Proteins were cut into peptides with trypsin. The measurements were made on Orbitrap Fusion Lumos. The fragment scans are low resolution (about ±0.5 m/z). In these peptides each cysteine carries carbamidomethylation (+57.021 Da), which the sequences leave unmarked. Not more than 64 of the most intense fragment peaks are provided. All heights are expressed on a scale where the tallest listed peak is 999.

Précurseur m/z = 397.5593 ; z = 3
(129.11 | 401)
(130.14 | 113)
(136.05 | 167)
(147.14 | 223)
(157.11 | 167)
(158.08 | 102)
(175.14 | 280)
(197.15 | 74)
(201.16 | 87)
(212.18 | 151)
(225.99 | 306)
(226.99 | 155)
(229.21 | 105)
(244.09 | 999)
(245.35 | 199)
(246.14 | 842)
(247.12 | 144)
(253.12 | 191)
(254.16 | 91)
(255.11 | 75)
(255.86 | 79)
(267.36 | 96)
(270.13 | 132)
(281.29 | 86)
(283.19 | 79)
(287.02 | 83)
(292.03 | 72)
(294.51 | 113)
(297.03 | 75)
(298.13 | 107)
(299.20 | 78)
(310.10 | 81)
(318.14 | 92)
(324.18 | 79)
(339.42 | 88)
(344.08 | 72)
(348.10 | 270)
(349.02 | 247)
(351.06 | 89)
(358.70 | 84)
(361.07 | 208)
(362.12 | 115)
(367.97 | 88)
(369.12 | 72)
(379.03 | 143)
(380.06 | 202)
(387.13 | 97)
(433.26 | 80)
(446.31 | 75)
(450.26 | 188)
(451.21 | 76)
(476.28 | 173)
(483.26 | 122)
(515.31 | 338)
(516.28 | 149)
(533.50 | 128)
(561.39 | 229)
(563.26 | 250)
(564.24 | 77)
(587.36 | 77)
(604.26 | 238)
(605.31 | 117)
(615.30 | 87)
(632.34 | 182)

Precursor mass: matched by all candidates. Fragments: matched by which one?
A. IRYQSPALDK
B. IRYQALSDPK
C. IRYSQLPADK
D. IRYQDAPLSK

Best fit: B

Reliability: 99%
Peak assignments:
y1: 147.14
y2: 244.09
y4: 446.31
b2: 270.13
b3: 433.26
b4: 561.39
b4 2+: 281.29
b5: 632.34
y1-H2O: 129.11
y2-H2O: 225.99
imm. Y: 136.05